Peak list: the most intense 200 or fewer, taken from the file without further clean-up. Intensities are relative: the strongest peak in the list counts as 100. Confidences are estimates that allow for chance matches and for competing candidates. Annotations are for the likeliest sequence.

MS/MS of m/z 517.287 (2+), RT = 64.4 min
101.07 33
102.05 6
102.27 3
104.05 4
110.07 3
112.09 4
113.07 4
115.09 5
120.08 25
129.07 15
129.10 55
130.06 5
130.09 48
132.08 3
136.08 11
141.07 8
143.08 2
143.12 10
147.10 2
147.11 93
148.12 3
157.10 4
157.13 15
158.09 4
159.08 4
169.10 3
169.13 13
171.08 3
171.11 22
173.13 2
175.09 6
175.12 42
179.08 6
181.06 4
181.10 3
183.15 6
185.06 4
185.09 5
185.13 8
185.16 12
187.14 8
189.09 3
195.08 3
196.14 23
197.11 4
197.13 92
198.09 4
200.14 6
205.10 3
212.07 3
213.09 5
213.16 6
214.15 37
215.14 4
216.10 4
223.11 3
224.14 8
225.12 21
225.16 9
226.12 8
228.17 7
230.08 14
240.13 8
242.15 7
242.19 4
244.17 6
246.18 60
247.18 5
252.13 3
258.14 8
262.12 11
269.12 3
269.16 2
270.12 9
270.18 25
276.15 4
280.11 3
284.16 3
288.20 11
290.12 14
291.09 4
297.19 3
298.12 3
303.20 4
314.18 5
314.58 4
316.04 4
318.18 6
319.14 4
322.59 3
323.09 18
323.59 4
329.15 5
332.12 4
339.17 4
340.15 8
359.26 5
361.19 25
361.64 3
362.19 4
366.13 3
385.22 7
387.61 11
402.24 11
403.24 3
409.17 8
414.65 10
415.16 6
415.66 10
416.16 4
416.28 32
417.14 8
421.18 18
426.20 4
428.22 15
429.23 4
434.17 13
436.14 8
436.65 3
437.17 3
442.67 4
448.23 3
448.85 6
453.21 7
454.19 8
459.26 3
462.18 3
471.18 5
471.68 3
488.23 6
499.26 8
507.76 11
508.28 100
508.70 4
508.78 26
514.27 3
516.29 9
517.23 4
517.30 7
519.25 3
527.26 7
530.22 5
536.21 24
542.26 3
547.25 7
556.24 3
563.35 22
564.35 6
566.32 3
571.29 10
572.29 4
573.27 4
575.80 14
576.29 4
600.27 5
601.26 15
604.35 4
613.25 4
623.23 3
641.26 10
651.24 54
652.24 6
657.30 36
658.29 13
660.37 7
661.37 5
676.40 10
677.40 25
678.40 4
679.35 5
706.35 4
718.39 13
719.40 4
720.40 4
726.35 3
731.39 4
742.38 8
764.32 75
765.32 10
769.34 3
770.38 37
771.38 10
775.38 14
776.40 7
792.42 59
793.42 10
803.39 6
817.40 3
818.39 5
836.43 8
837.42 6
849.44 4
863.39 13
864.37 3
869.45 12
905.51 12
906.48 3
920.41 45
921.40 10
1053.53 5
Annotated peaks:
* 508.28 = precursor-H2O++
* 147.11 = y1
* 246.18 = y2
* 792.42 = y7
* 129.10 = y1-H2O
* 130.09 = y1-NH3
* 214.15 = a2
* 770.38 = b7-H2O
* 657.30 = b6-H2O
* 101.07 = a1
* 416.28 = y4
* 508.78 = precursor-H2O++ iso1
* 677.40 = y6
* 270.18 = int GIV
* 120.08 = imm F
* 563.35 = y5
* 171.11 = int GI
* 225.12 = b2-NH3
* 601.26 = b5-NH3
* 230.08 = int DN
* 434.17 = int DNFG
* 658.29 = b6-NH3
* 905.51 = y8
* 869.45 = b8-H2O
* 185.16 = int IV-CO
* 262.12 = int NF
* 793.42 = y7 iso1
* 143.12 = int GI-CO
* 340.15 = b3-NH3
* 454.19 = b4-NH3
* 224.14 = b2-H2O
* 228.17 = y2-H2O
* 453.21 = b4-H2O
* 242.15 = b2
* 660.37 = y6-NH3
* 318.18 = int FGI
* 213.16 = int IV
* 564.35 = y5 iso1
* 359.26 = y3
* 661.37 = y6-NH3 iso1
* 247.18 = y2 iso1
* 600.27 = b5-H2O
* 339.17 = b3-H2O
* 678.40 = y6 iso1
* 319.14 = int NFG
* 148.12 = y1 iso1
* 205.10 = int FG
Best hit: QLDNFGIVK
ID confidence: 99%
Mods: none
Elemental formula: C47H76N12O14
Theoretical neutral mass: 1032.5604 Da
Protein match: GDSL esterase/lipase (AXG93_1154s1020, A0A176WR89)
Species: Marchantia polymorpha
Precursor neutral mass: 1032.559 Da

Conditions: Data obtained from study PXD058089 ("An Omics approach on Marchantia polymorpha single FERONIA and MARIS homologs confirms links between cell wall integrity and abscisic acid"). Material from Marchantia polymorpha was analysed. Sample conditions: run type: fraction series; material: thallus with rhizoids; pooled conditions: Tak-1, Tak-2, Mpfer-1, Mpmri-1; extract: strong cation exchange fractionation; fraction: SCX fraction 7. Proteins were proteolysed with trypsin. MS2 spectra: HCD, acquired on Q Exactive Plus.